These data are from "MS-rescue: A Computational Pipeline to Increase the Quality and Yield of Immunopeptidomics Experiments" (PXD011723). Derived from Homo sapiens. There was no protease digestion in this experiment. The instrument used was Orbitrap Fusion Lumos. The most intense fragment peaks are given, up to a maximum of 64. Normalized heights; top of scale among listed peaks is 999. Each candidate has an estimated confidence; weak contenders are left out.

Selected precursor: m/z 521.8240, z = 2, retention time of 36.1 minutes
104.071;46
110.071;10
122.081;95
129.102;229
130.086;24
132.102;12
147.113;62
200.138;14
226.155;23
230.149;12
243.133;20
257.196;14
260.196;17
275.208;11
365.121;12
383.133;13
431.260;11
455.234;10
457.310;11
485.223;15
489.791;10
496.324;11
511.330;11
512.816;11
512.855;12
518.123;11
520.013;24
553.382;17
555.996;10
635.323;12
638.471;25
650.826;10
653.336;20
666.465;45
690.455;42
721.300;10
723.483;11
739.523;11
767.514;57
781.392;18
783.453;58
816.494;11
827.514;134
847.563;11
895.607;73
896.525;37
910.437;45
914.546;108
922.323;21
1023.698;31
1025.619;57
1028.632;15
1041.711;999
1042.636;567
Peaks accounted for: y1 +K (147.11); y2 +L (260.20); y6 (690.46); y7 +H (827.51); y8 +S (914.55); b7 (783.45); y1-H2O (129.10); y1-NH3 (130.09); prec-H2O^2+ (512.82); prec (1042.64); immonium H (110.07)
Shortlist: {"KSHFIVALK": "99%"}
Theoretical neutral mass: 1041.6335 Da; Precursor mass error: -0.1 ppm; Share of listed intensity explained: 39%; Cleavages seen: 5 of 8; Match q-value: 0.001; From protein: Aurora kinase B (AURKB, Q96GD4); Order taken from the database: F4-A7